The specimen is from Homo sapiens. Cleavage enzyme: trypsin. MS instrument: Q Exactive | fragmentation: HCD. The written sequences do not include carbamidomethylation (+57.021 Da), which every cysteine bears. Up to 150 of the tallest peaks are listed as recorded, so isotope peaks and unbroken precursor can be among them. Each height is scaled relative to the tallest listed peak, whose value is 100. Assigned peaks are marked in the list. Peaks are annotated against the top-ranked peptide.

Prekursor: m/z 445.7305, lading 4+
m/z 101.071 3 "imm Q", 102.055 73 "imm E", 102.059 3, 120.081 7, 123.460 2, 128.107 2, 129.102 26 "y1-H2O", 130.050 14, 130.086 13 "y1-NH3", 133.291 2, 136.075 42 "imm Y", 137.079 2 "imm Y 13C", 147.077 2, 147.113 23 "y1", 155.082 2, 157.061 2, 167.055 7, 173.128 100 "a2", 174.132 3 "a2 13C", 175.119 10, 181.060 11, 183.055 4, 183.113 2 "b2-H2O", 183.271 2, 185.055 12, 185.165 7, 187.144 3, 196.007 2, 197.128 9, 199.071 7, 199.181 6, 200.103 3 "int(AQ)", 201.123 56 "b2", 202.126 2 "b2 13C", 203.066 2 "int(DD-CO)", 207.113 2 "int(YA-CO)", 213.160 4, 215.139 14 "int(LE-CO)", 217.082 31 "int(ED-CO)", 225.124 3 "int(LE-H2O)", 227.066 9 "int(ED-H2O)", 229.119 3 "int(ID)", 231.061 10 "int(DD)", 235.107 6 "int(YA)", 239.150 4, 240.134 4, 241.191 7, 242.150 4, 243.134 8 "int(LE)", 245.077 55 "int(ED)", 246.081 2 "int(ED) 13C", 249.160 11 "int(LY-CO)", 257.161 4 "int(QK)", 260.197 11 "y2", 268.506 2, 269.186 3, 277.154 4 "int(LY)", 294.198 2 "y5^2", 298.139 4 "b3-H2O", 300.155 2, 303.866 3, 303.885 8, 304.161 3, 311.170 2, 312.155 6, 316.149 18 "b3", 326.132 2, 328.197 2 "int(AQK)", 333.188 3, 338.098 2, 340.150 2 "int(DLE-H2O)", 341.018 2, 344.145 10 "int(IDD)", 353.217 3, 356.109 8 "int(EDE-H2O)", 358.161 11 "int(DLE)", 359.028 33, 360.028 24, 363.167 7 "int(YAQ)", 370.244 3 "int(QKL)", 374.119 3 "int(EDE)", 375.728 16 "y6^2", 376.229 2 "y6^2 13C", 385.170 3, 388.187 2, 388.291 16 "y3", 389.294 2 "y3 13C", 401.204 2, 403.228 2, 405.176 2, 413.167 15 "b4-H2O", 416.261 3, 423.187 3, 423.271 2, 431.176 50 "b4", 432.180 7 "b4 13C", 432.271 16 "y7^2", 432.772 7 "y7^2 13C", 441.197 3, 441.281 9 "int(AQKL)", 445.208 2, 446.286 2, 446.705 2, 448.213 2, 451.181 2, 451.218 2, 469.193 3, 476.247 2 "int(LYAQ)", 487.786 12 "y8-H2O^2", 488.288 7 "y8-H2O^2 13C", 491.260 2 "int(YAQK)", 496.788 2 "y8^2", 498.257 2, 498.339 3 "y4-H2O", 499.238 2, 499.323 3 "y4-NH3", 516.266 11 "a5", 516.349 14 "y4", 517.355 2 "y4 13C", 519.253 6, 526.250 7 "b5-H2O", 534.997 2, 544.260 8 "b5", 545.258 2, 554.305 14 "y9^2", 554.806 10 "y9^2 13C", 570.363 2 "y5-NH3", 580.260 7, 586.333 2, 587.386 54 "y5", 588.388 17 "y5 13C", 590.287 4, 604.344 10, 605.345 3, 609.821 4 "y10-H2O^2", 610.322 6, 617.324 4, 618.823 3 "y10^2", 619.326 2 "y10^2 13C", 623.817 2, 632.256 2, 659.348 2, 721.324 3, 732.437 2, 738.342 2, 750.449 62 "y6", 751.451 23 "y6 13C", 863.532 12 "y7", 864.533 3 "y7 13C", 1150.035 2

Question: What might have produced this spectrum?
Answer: SIDDLEDELYAQKLK 99%

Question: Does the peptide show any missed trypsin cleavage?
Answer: Total missed: 1 (after K13).

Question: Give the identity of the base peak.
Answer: For m/z 173.128, the assignment is a2: the first 2 residues (SI), charge 1+, minus CO.

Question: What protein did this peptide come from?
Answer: Tropomyosin alpha-1 chain (TPM1, P09493), residues 252 to 266.

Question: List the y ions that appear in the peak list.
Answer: y1, y2, y3, y4, y5, y6, y7, y8, y9 and y10.